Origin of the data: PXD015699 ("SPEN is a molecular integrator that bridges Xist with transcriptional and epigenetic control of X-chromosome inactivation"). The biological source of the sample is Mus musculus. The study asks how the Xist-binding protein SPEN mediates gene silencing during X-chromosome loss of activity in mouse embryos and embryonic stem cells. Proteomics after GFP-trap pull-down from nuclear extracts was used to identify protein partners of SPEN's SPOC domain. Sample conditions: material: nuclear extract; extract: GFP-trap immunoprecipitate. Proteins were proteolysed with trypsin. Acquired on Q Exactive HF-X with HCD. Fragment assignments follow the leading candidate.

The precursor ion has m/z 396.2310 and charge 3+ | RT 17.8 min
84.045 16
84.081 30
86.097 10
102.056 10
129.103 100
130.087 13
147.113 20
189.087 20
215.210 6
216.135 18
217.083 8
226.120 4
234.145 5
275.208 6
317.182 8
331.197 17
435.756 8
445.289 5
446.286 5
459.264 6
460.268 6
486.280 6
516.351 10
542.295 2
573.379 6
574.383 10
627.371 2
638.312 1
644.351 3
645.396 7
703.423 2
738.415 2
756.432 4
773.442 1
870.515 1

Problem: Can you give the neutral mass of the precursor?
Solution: By the relation M = (m/z − 1.00728) × 3, M is 1185.671 Da.

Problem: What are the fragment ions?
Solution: 147.113 -> y1; 275.208 -> y2; 516.351 -> y5; 645.396 -> y6; 435.756 -> y8^2; 486.280 -> y9^2; 216.135 -> b2; 317.182 -> b3; 542.295 -> b5; 129.103 -> y1-H2O; 130.087 -> y1-NH3; 756.432 -> y7-NH3; 84.045 -> Imm-E-H2O; 84.081 -> Imm-K-NH3; 86.097 -> Imm-L/I; 102.056 -> Imm-E

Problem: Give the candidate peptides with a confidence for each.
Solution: SKTPQEGALKK [firm]

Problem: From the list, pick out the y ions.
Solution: y1, y2, y5, y6, y8 and y9.

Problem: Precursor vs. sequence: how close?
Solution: The expected m/z is 396.2312, making the error -0.5 ppm.

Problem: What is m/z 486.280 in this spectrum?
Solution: Peak m/z 486.280 -> y9^2: the last 9 residues (TPQEGALKK), charge 2+.

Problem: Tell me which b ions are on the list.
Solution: b2, b3 and b5.